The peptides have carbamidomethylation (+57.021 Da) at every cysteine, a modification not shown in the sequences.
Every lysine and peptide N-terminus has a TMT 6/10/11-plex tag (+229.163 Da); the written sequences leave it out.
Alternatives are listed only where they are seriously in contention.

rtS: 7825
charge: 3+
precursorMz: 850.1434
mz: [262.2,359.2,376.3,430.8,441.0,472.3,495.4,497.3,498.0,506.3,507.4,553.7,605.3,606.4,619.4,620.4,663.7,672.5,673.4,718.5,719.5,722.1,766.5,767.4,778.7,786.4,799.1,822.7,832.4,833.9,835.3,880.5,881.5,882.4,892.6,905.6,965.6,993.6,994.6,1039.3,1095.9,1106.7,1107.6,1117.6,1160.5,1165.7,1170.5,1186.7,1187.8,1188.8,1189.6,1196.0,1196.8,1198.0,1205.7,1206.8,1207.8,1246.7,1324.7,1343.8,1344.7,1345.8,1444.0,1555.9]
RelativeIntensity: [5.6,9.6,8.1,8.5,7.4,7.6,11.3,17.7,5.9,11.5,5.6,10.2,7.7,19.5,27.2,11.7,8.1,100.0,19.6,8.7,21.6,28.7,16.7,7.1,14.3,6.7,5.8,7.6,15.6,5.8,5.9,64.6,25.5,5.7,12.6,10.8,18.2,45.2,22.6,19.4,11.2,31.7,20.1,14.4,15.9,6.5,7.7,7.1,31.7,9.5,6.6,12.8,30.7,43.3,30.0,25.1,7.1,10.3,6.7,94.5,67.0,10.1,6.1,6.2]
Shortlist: {"EIFFNILVPGAEEAQKER": 0.99}
Chemical formula: C111[13C]8H188N26[15N]2O33
Calculated monoisotopic mass: 2547.4103 Da
Matched intensity: 65%
Protein: Protein OS-9 (OS9, Q13438)
Protein positions: 620-637
Protein's organism: Homo sapiens
Precursor neutral mass: 2547.408 Da
Peak identities:
359.2 → b1
430.8 → y5++
441.0 → b5++
472.3 → b2
495.4 → y6++
497.3 → b6++
619.4 → b3
620.4 → b3 isotope
672.5 → y10++
722.1 → y11++
766.5 → b4
767.4 → b4 isotope
778.7 → y12++
835.3 → y13++
880.5 → b5 or b14++
965.6 → y15++ or a6
993.6 → b6
994.6 → b6 isotope
1039.3 → y16++
1095.9 → y17++
1106.7 → b7
1107.6 → b7 isotope
1187.8 → b17++
1205.7 → b8
1206.8 → b8 isotope
1246.7 → y9
1343.8 → y10
1344.7 → y10 isotope
1555.9 → y12

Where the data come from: organism=Homo sapiens. Experimental condition: fraction: 2. enzyme=trypsin. Spectra were recorded on Orbitrap Fusion Lumos using CID fragmentation. Low-resolution MS/MS; allow 0.5 m/z on fragment masses.